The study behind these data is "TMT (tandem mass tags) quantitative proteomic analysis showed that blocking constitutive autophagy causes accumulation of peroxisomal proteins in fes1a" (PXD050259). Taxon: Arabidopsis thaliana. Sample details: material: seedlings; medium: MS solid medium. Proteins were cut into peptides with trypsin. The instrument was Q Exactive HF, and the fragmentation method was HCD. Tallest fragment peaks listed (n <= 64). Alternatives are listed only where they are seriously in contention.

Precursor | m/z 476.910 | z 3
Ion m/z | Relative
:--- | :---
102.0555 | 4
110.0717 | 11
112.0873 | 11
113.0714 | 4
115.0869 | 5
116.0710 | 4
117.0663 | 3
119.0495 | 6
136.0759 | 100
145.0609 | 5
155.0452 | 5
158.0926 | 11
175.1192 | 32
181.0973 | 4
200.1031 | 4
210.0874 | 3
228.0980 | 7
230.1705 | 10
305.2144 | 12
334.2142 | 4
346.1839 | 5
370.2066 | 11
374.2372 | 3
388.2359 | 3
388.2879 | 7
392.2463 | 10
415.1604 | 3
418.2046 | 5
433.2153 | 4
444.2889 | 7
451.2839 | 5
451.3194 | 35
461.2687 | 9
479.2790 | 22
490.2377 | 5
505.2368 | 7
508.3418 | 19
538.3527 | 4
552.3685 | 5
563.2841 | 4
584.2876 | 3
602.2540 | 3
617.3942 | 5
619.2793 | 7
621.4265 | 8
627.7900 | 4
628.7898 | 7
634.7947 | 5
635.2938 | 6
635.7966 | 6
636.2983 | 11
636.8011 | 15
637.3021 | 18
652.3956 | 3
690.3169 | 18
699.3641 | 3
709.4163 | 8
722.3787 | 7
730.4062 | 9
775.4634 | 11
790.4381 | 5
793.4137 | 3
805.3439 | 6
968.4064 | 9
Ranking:
1. [+304.2071]-RYDANSGGER (prob. 0.99)
Mods: a TMTpro tag on the N-terminus; Chemical formula: C52[13C]7H94N18[15N]2O21; Monoisotopic mass: 1427.7078 Da; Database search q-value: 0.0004; Observed mass: 1427.708 Da; Residues whose order the peaks leave open: none
Interpreted peaks:
ion	m/z
imm E	102.0555
imm R-NH3	112.0873
imm Y	136.0759
y1-NH3	158.0926
y1	175.1192
y3^2	181.0973
tag ion	305.2144
b3^2	370.2066
y4	418.2046
y5	505.2368
b8^2	563.2841
y6-NH3	602.2540
y6	619.2793
y7	690.3169
b3-NH3	722.3787
b4-NH3	793.4137
y8	805.3439
y9	968.4064